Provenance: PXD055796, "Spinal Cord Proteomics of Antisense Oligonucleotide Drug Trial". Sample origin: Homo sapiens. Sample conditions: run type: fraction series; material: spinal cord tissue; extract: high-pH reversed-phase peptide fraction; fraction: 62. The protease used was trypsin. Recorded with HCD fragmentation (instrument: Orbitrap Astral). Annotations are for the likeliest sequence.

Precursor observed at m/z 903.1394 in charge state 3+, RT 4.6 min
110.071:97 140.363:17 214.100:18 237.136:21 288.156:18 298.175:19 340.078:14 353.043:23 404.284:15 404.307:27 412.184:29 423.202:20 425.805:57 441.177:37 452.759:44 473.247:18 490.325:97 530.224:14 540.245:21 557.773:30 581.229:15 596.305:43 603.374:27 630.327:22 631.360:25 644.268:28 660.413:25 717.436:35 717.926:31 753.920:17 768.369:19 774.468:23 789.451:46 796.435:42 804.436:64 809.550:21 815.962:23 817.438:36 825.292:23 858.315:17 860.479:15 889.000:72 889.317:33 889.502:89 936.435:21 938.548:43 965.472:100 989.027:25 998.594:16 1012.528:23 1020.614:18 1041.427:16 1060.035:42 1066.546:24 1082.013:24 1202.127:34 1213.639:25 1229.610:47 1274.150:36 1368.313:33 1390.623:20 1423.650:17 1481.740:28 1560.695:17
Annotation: y6+ (644.27); b2++ (425.81); b3++ (490.33); b5++ (603.37); b7++ (717.44); b9++ (789.45); b11++ (889.00); b12++ (938.55); b10-H2O++ (815.96); internal VTS (288.16); internal TSHD (441.18); imm(H) (110.07); b11++ M+1 (889.50)
Peptide: (+304.21)-K(+304.21)IEPELDGSAQVTSHDASTN (confidence 80%)